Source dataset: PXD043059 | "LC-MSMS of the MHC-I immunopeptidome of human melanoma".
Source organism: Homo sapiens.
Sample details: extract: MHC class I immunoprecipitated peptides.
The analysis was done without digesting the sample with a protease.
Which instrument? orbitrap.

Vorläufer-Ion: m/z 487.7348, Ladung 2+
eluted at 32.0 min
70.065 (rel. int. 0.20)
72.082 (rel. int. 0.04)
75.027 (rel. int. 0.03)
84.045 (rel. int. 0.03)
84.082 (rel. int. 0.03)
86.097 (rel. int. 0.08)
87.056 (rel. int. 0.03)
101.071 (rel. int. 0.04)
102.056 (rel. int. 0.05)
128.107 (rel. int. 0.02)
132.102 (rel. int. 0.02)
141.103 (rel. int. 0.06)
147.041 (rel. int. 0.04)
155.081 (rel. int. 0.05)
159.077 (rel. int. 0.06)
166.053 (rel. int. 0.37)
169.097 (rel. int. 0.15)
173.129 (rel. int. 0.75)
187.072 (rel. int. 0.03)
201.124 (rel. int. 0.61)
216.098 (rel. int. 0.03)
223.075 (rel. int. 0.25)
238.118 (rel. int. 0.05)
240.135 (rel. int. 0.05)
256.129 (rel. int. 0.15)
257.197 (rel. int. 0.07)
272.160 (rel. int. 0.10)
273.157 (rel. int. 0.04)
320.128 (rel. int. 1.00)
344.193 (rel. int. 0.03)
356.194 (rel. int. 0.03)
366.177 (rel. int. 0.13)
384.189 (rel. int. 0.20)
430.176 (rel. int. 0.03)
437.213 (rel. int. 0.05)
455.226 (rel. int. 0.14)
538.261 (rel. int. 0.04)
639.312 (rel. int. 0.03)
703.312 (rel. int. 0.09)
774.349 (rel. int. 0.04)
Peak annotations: 166.05 is y1 +M(+15.99); 223.08 is y2 +G; 320.13 is y3 +P; 703.31 is y7; 774.35 is y8 +A; 201.12 is b2 +TV; 272.16 is b3 +A; 102.06 is y1-CH4SO; 159.08 is y2-CH4SO; 256.13 is y3-CH4SO; 384.19 is y4-CH4SO; 430.18 is y4-H2O; 639.31 is y7-CH4SO; 173.13 is a2; 141.10 is internal AP-CO; 155.08 is internal PG; 169.10 is internal AP; 216.10 is internal SQ; 240.14 is internal APA; 538.26 is internal PASQPG; 70.07 is imm. P; 72.08 is imm. V; 84.05 is imm. Q-NH3; 101.07 is imm. Q
Hits:
1. TVAPASQPGM(+15.99) (secure, 99%)
Mods: oxidation on M10; Elemental formula: C40H67N11O15S; Matched intensity: 84%; Bonds covered: 5 of 9; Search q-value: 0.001; Protein: Protein TFG (TFG, Q92734)